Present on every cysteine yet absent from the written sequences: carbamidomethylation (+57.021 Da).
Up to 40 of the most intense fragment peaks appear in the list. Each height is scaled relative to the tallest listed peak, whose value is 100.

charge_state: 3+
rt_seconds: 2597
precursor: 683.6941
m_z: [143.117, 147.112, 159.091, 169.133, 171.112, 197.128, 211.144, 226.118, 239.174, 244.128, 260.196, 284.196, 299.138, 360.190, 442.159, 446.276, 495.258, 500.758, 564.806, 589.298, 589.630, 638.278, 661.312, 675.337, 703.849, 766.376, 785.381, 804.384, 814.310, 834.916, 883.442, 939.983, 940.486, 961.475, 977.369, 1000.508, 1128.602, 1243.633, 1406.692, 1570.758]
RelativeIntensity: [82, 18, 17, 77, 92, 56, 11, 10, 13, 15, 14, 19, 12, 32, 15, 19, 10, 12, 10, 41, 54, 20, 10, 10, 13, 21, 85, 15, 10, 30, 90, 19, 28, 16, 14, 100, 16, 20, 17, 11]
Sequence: AVLPVYYDKPVENDWLK (confident)
Mods: none
Elemental formula: C98H145N21O27
Calculated monoisotopic mass: 2048.0619 Da
Precursor mass error: -0.7 ppm
Organism: Nezara viridula
Precursor neutral mass: 2048.060 Da
Order not fixed by the main ion series: A1-V2, P10-V11, E12-D14
Peak annotations:
147.11,y1
260.20,y2
446.28,y3
804.38,y6
1000.51,y8
500.76,y8++
1128.60,y9
564.81,y9++
1243.63,y10
1406.69,y11
703.85,y11++
785.38,y12++
834.92,y13++
883.44,y14++
589.30,y14+++
939.98,y15++
171.11,b2
284.20,b3
143.12,a2
169.13,PV-CO internal
197.13,PV internal
211.14,LP internal
244.13,DK internal
360.19,PVY internal
442.16,YYD internal
638.28,PVYYD internal
766.38,PVYYDK internal
159.09,imm(W)
589.63,y14+++ 13C
940.49,y15++ 13C

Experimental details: The biological material was derived from Nezara viridula. The sample: material: salivary glands; sex and stage: mature female; extract: soluble protein extract, trypsin digest. Cleavage enzyme: trypsin. Acquired on Q Exactive Plus.